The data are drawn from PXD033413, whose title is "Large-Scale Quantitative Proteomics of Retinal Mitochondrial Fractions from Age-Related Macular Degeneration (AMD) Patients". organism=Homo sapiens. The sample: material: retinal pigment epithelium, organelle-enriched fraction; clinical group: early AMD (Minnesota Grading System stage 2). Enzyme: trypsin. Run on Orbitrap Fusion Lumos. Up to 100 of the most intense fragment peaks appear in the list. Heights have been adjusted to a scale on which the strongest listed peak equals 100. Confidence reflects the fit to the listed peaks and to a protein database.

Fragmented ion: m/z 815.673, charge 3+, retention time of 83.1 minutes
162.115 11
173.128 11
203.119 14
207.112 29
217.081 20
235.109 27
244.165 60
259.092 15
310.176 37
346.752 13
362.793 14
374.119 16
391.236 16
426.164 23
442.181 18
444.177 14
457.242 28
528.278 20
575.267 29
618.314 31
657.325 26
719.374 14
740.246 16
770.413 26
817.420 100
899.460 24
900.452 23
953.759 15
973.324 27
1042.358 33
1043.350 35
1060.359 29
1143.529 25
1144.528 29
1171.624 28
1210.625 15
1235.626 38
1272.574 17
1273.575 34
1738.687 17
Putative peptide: EC[+57.0215]DHSQTDSLEDEEIEAFYK
Confidence in the match: 99%
Mods: carbamidomethylation on C2
Elemental formula: C102H149N25O43S
Calculated monoisotopic mass: 2443.9962 Da
Matched intensity: 37%
Bond coverage: 10 of 19
Precursor neutral mass: 2443.997 Da
What each peak is: y2+ 310.176, internal-EDE 374.119, y3+ 457.242, y4+ 528.278, y5+ 657.325, y6+ 770.413, y7+ 899.460, b8+ 973.324, b9-H2O+ 1042.358, b9-NH3+ 1043.350, b9+ 1060.359, y9+ 1143.529, y9+ M+1 1144.528, y10+ 1272.574